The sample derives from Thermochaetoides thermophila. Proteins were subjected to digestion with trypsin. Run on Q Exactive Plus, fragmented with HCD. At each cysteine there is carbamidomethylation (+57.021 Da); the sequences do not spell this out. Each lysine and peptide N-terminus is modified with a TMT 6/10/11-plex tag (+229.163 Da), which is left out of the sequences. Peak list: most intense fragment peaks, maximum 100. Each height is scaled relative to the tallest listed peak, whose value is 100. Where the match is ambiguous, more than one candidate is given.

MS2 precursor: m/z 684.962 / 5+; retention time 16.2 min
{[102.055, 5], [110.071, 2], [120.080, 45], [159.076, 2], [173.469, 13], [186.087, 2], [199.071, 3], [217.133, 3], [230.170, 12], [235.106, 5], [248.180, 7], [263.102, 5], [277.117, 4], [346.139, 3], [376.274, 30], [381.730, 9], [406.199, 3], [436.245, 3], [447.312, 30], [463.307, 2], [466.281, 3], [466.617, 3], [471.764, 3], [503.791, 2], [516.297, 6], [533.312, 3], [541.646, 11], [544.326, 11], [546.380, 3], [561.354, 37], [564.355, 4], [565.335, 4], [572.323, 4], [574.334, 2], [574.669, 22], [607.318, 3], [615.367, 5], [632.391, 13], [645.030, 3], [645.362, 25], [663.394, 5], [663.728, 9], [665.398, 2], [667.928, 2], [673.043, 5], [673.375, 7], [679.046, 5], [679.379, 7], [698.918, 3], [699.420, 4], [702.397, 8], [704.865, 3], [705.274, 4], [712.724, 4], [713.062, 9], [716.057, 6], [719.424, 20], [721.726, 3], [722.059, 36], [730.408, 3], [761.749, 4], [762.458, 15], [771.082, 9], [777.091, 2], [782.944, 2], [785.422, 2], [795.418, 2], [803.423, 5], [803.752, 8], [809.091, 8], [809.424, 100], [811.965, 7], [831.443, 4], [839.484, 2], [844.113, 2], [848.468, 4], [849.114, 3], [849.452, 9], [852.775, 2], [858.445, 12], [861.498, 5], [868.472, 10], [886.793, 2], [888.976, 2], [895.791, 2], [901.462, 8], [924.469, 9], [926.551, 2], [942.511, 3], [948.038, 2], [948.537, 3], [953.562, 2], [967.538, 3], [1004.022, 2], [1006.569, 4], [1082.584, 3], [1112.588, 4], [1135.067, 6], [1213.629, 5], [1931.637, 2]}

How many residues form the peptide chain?
Number of residues: 25.

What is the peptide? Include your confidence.
GGRPHHAPKPEVPDTEFDFESANAK, 0.99

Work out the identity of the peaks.
E immonium 102.055; H immonium 110.071; F immonium 120.080; internal SA 159.076; internal AN 186.087; tag ion 230.170; internal FD-28 235.106; internal FD 263.102; internal EF 277.117; y1 376.274; b6^2 436.245; y2 447.312; b9^3 466.281; b9^3 M+1 466.617; b7^2 471.764; b11^3 541.646; y3-17 544.326; y3 561.354; b12^3 574.669; y4-17 615.367; y4 632.391; b14^3 645.362; b15^3 679.046; b15^3 M+1 679.379; b9^2 698.918; b9^2 M+1 699.420; y5-17 702.397; internal PDTEFD 705.274; y5 719.424; b16^3 722.059; b17^3 771.082; b18^3 809.424; b11^2 811.965; y6-17 831.443; y6 848.468; b19^3 858.445; b12^2 861.498; b20^3 901.462; b7 942.511; b14^2 967.538; b16^2 1082.584; b18^2 1213.629